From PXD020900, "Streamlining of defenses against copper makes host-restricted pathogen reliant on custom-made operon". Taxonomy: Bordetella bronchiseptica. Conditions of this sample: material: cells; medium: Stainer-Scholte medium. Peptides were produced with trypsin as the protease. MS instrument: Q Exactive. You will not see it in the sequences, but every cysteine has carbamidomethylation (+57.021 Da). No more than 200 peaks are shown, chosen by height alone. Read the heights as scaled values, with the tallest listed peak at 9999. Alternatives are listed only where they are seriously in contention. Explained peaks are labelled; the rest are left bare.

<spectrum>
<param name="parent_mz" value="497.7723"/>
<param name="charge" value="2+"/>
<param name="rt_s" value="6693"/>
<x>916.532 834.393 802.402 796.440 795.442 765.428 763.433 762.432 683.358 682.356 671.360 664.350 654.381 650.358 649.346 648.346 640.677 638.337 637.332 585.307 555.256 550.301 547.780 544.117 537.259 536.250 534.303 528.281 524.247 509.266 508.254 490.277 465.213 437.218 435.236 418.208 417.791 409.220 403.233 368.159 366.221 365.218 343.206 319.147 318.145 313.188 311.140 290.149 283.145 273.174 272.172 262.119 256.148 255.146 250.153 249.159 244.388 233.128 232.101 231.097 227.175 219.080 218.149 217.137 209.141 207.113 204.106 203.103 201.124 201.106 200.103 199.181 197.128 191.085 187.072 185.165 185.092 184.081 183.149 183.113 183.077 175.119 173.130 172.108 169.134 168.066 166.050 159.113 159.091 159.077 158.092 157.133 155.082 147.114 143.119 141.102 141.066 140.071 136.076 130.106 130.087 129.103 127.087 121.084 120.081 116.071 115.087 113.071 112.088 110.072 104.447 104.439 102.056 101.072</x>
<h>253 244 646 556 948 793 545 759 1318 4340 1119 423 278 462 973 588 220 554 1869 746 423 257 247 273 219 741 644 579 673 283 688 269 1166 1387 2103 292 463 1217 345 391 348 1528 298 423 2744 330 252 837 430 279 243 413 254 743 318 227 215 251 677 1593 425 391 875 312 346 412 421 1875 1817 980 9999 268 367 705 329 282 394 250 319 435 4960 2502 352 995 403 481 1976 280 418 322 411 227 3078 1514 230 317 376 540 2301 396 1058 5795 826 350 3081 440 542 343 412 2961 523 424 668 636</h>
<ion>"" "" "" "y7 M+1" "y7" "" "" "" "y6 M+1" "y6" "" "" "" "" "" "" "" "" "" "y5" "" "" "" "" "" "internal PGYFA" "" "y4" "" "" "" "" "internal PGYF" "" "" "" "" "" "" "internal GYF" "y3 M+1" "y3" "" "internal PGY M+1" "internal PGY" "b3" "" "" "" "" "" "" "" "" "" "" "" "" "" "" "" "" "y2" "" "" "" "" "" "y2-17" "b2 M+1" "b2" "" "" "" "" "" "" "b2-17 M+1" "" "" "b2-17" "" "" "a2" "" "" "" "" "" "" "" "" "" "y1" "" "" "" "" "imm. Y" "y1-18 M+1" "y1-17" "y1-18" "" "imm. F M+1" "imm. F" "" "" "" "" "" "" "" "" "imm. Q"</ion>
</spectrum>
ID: AQLPGYFAK [0.99]
Mods: none | Chemical formula: C48H71N11O12 | Mass error: +1.7 ppm | Explained intensity: 49% | Bond coverage: 7 of 8 | Neutral mass: 993.530 Da
Probably mixed in: M(+15.99)ASGTDLMHVPYR [z=3] - y1 175.119, b2 219.080, y3 435.236, y4 534.303, y5 671.360, y6 802.402